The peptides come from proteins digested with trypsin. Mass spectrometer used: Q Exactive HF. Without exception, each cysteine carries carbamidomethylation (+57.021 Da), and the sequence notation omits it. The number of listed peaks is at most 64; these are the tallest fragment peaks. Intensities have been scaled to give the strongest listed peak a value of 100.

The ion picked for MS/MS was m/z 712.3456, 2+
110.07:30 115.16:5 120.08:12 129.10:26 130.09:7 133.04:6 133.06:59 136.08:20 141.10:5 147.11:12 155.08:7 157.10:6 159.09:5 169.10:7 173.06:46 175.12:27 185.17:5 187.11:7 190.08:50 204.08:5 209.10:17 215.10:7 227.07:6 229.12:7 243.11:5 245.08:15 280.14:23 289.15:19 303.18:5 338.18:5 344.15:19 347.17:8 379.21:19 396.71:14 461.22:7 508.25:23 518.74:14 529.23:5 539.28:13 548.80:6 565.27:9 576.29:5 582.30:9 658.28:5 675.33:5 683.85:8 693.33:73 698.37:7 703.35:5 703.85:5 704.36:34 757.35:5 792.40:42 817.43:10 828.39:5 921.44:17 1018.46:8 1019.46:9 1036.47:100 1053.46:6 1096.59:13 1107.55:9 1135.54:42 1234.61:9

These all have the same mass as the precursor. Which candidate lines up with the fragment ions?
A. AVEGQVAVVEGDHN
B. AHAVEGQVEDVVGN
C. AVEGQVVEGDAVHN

B, that is, AHAVEGQVEDVVGN. Matched b and y ion counts: 1 for A, 18 for B and 1 for C.

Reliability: 99%
Fragment assignments: 110.07 (immonium H); 129.10 (VG-CO internal); 133.06 (y1); 157.10 (VG internal); 173.06 (y2-NH3); 187.11 (DV-CO internal); 190.08 (y2); 209.10 (b2); 215.10 (DV internal); 227.07 (ED-H2O internal); 229.12 (VE internal); 245.08 (ED internal); 280.14 (b3); 289.15 (y3); 344.15 (VED internal); 347.17 (b7(2+)); 379.21 (b4); 396.71 (b8(2+)); 461.22 (b9(2+)); 508.25 (b5); 518.74 (b10(2+)); 565.27 (b6); 675.33 (b7-H2O); 693.33 (b7); 792.40 (b8); 921.44 (b9); 1018.46 (b10-H2O); 1019.46 (b10-H2O iso1); 1036.47 (b10); 1107.55 (a11); 1135.54 (b11); 1234.61 (b12)